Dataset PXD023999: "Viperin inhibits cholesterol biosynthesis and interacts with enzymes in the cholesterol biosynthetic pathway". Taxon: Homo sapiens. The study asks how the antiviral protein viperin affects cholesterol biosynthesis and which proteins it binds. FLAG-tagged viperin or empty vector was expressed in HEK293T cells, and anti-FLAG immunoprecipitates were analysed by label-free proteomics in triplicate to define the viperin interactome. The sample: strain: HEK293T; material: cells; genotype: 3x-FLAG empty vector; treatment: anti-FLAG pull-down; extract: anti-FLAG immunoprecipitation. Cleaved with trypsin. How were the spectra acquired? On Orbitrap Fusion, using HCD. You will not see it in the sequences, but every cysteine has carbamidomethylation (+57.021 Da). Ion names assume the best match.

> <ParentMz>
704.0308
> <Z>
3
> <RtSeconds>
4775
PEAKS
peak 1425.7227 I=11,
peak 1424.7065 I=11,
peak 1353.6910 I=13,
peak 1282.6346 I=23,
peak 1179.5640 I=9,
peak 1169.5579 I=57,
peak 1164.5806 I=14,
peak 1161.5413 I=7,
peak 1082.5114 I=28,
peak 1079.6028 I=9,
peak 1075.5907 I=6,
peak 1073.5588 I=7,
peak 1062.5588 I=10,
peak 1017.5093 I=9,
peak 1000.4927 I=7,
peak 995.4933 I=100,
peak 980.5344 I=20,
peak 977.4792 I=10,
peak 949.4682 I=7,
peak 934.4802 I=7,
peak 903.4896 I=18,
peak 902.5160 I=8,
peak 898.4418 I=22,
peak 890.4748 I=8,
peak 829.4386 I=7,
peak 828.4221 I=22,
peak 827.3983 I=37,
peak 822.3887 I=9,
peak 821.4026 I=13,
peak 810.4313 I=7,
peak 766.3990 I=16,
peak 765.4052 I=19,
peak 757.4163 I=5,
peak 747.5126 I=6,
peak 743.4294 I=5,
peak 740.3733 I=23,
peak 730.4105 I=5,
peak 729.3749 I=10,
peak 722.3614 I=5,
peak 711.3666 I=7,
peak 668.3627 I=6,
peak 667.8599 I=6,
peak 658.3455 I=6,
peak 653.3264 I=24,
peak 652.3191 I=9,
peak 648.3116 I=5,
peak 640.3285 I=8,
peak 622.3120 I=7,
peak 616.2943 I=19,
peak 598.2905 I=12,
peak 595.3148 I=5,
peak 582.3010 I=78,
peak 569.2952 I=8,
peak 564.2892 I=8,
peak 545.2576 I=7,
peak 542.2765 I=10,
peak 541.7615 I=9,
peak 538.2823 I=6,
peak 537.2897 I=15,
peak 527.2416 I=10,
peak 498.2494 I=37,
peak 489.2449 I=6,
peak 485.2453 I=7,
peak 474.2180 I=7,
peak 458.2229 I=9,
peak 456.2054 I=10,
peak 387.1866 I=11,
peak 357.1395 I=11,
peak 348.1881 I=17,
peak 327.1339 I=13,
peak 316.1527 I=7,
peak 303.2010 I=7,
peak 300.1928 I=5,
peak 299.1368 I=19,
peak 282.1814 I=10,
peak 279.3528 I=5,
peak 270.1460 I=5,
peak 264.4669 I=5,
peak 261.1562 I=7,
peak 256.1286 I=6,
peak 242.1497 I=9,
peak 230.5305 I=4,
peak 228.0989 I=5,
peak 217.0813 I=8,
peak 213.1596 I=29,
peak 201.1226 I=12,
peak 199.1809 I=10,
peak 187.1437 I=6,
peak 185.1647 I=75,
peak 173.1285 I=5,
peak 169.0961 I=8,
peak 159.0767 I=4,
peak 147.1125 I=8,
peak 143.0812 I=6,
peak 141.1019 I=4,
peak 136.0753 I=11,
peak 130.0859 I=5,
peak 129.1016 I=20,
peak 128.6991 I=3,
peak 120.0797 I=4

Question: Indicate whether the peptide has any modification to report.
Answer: No modification to report.

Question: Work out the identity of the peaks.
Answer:
995.4933 → y11
582.3010 → y6
185.1647 → a2
1169.5579 → y13
498.2494 → y11²⁺
827.3983 → y9
213.1596 → b2
1082.5114 → y12
653.3264 → y7
740.3733 → y8
1282.6346 → y14
898.4418 → y10
129.1016 → y1-H2O
348.1881 → y4
1353.6910 → y15
201.1226 → internal-LS
387.1866 → internal-ASEV
1424.7065 → y16
282.1814 → b3-H2O
977.4792 → y11-H2O
541.7615 → y12²⁺
242.1497 → internal-VAA
169.0961 → internal-PA
147.1125 → y1
569.2952 → b6-H2O
564.2892 → y6-H2O
217.0813 → internal-SE
949.4682 → y21²⁺
316.1527 → internal-SEV
810.4313 → b9-H2O
485.2453 → y5
261.1562 → y3
668.3627 → b7-H2O
143.0812 → internal-AA
489.2449 → y11-H2O²⁺
256.1286 → internal-SPA
757.4163 → b8
173.1285 → internal-LS-CO
722.3614 → y8-H2O
300.1928 → b3
130.0859 → y1-NH3
159.0767 → internal-SA
141.1019 → internal-PA-CO

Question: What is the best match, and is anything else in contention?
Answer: VLSASEVAALSSPASSAPHSGGK
P(correct): 99%
Close rivals: none

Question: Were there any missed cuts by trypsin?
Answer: Zero missed sites.

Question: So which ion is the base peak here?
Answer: The annotation at m/z 995.4933 is y11, which stands for the last 11 residues (PASSAPHSGGK), charge 1+.

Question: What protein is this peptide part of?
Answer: Chromodomain-helicase-DNA-binding protein 8 (CHD8, Q9HCK8), residues 421 to 443.

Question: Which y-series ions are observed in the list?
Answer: y1, y3, y4, y5, y6, y7, y8, y9, y10, y11, y12, y13, y14, y15, y16 and y21.